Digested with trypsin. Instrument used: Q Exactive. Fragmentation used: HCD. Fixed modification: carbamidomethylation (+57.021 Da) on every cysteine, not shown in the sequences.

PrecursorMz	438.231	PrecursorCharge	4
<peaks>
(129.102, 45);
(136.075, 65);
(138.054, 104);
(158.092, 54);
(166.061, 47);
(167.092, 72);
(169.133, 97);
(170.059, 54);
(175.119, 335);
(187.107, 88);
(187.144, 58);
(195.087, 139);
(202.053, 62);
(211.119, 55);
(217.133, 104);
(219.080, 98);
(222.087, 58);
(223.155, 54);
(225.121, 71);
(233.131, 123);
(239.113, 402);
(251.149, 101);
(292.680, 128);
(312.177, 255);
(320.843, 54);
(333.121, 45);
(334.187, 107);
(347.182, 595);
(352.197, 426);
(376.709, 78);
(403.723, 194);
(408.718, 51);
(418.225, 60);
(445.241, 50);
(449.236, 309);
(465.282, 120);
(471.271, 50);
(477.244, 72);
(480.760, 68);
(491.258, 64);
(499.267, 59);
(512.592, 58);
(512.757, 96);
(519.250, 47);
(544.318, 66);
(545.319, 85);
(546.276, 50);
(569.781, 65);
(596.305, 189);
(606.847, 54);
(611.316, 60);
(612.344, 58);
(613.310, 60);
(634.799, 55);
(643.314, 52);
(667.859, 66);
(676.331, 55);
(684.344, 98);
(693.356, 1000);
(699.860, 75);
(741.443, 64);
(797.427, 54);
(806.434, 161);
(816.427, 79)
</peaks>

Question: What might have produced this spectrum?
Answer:
#1 ITHLFNAM[+15.9949]LPFHHR, probability 99%

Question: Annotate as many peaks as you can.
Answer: 693.356 -> y5, 347.182 -> y5++, 352.197 -> b3, 239.113 -> internal-TH, 175.119 -> y1, 449.236 -> y3, 312.177 -> y2, 403.723 -> y6++, 596.305 -> y4, 806.434 -> y6, 465.282 -> b4, 334.187 -> b3-H2O, 251.149 -> internal-HL, 219.080 -> internal-AM[+15.9949], 512.757 -> y8++, 699.860 -> y11++, 477.244 -> y7++, 225.121 -> y3++, 480.760 -> y8-CH4SO++, 667.859 -> y11-CH4SO++, 569.781 -> y9++, 611.316 -> y10-CH4SO++, 499.267 -> internal-THLF, 612.344 -> b5, 187.144 -> a2, 512.592 -> y12+++, 211.119 -> internal-TH-CO, 634.799 -> y10-NH3++, 676.331 -> y5-NH3, 797.427 -> b7, 223.155 -> internal-HL-CO, 158.092 -> y1-NH3, 643.314 -> y10++, 445.241 -> y7-CH4SO++, 546.276 -> y13+++, 333.121 -> internal-NAM[+15.9949]

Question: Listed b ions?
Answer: b3, b4, b5 and b7.

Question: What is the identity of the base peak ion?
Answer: At m/z 693.356 the ion is y5, which denotes the last 5 residues (PFHHR), charge 1+.

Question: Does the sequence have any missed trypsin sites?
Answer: No missed cleavages.